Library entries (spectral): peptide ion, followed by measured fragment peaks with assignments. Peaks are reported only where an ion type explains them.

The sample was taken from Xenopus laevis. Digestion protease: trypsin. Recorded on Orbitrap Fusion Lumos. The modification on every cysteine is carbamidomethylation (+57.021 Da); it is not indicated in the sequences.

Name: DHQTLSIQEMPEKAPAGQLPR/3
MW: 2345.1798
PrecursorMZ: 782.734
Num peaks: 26
104.053 12 imm M
110.072 7 imm H
225.099 13 a2
227.102 15 PE internal
253.093 100 b2
258.107 15 QE internal
272.172 15 y2
355.198 33 PEK internal
381.151 23 b3
482.197 13 b4
577.271 13 b5-H2O
647.848 15 y12++
664.306 12 b6-H2O
682.312 16 b6
738.426 95 y7
776.391 13 y14++
777.063 38 precursor-NH3+++
809.462 39 y8
876.457 20 y16++
876.957 26 y16++ iso1
933.006 16 y17++
983.521 38 y18++
1039.047 18 y19-NH3++
1047.569 18 y19++
1052.507 24 b9
1163.651 87 y11
Reliability: almost certain